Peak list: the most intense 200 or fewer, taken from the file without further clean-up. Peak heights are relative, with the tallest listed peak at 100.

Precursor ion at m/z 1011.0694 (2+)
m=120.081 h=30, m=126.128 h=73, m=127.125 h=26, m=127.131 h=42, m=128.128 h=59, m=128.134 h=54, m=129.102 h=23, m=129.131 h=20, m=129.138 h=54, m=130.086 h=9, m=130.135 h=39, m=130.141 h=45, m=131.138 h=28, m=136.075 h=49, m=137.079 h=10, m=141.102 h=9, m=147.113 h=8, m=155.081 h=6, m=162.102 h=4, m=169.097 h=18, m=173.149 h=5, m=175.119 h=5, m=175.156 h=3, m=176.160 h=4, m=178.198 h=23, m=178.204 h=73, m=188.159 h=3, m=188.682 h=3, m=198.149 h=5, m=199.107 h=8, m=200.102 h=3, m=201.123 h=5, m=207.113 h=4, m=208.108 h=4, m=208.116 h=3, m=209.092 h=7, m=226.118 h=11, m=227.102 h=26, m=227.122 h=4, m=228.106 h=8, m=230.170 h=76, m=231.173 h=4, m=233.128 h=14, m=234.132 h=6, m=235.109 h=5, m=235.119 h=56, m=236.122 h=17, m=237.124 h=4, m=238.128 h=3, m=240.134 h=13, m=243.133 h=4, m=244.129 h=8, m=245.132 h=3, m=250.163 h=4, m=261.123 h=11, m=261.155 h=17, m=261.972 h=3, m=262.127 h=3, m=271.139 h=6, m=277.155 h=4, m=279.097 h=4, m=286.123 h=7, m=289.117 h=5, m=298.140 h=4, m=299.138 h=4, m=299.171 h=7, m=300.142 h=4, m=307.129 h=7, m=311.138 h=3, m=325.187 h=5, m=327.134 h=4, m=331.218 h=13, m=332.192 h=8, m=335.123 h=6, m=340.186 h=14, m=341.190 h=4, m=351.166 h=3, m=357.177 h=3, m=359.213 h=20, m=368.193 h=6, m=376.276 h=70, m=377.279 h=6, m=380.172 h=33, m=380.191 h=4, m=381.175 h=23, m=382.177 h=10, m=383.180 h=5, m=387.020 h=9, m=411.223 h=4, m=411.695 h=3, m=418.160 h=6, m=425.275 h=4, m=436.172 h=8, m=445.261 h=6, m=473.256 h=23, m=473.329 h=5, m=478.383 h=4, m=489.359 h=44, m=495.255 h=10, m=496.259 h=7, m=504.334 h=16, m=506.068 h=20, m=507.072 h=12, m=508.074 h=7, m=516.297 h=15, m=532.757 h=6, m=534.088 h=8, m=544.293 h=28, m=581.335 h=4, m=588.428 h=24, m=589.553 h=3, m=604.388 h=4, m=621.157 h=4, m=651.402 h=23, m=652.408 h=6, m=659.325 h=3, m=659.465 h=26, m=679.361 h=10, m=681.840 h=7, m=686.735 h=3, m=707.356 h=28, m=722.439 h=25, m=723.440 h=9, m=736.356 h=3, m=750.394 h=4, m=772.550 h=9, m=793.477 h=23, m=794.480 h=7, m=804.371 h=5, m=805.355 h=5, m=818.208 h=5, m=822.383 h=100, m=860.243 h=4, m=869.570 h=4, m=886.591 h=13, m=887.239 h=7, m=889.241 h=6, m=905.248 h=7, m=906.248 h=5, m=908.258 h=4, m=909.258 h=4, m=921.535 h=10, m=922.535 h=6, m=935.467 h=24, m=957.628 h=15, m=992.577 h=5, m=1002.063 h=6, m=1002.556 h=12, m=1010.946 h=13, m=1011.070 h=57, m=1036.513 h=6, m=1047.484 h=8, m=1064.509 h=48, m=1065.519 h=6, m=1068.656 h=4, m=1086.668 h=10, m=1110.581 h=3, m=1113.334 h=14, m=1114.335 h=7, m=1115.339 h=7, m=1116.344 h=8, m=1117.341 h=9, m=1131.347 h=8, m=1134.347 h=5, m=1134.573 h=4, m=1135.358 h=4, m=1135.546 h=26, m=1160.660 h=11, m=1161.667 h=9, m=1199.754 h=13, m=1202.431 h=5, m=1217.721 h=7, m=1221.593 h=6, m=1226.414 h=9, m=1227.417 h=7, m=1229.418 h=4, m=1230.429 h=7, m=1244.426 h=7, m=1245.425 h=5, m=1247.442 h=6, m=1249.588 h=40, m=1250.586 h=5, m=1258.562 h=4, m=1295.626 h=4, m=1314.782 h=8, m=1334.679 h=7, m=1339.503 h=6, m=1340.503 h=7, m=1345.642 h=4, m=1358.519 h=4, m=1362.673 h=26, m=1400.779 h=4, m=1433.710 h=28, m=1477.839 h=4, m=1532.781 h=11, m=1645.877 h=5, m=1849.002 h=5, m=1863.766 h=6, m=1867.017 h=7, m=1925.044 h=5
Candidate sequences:
#1 [TMT6plex]-ENAYDLEANLAVLK[TMT6plex]	99%
Modified residues: a TMT 6/10/11-plex tag on the N-terminus and a TMT 6/10/11-plex tag on K14
Chemical formula: C85[13C]8H151N19[15N]2O28
Intensity explained: 55%
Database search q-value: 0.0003
Protein match: Eukaryotic translation initiation factor 3 subunit K (Eif3k, Q9DBZ5)
Protein positions: 39-52
Stretches of unproven order: none
Assignments: 822.383 -> b5, 230.170 -> intact tag, 126.128 -> reporter, 376.276 -> y1, 128.128 -> reporter, 1011.070 -> parent^2, 128.134 -> reporter, 129.138 -> reporter, 136.075 -> imm. Y, 1064.509 -> b7, 130.141 -> reporter, 489.359 -> y2, 127.131 -> reporter, 1249.588 -> b9, 130.135 -> reporter, 131.138 -> reporter, 1433.710 -> b11, 544.293 -> b3, 707.356 -> b4, 1135.546 -> b8, 1362.673 -> b10, 659.465 -> y4, 127.125 -> reporter, 588.428 -> y3, 935.467 -> b6, 473.256 -> b2, 129.131 -> reporter, 359.213 -> b1, 957.628 -> y7, 516.297 -> a3, 1199.754 -> y9, 886.591 -> y6, 331.218 -> a1, 1002.556 -> parent-NH3^2, 1532.781 -> b12, 679.361 -> a4, 137.079 -> imm. Y isotope, 1086.668 -> y8, 772.550 -> y5, 1314.782 -> y10, 1047.484 -> b7-NH3, 1334.679 -> a10, 299.171 -> internal ANL, 1221.593 -> a9, 1002.063 -> parent-H2O^2, 377.279 -> y1 isotope, 445.261 -> a2, 1065.519 -> b7 isotope, 1036.513 -> a7, 1645.877 -> b13, 1250.586 -> b9 isotope, 805.355 -> b5-NH3, 235.109 -> internal AY, 804.371 -> b5-H2O, 869.570 -> y6-NH3, 243.133 -> internal LE, 207.113 -> internal AY-CO, 1345.642 -> b10-NH3, 1477.839 -> y11, 231.173 -> intact tag isotope, 279.097 -> internal YD, 1068.656 -> y8-H2O

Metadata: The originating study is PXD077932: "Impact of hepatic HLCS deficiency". Sample species: Mus musculus. Sample conditions: run type: fraction series; material: liver; genotype: Hlcs floxed; time: 24 h fasted; tmt mix: eGFP-injected control and iCre-injected Hlcs liver knockout; fraction: 3. Proteins were proteolysed with trypsin. MS/MS on Orbitrap Fusion Lumos, fragmentation by HCD.